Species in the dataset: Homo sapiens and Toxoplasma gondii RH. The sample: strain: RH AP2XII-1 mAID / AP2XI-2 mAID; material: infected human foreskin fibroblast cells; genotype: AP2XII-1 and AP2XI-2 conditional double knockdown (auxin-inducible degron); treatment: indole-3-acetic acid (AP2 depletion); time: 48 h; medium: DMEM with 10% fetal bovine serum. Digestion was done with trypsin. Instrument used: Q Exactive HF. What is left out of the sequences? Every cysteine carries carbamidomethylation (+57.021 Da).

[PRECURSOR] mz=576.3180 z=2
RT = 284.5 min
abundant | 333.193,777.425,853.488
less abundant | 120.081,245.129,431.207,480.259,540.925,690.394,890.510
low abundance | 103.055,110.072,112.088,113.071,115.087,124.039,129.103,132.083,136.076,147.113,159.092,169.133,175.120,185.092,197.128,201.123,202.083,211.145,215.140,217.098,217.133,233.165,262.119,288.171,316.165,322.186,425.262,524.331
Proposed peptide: GGFLSLPFWK
ID confidence: very high
Calculated monoisotopic mass: 1150.6175 Da | Share of listed intensity explained: 65% | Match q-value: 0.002 | Taxon: Toxoplasma gondii | Observed mass: 1150.621 Da | Order not shown by the fragments: G1-F3, L6-P7
Assignments:
120.08: imm. F
129.10: y1-H2O
147.11: y1
159.09: imm. W
201.12: int LS
211.15: int LP
217.13: int PF-CO
245.13: int PF
262.12: b3
316.17: y2-NH3
333.19: y2
431.21: int PFW
480.26: y3
690.39: y5
777.43: y6
890.51: y7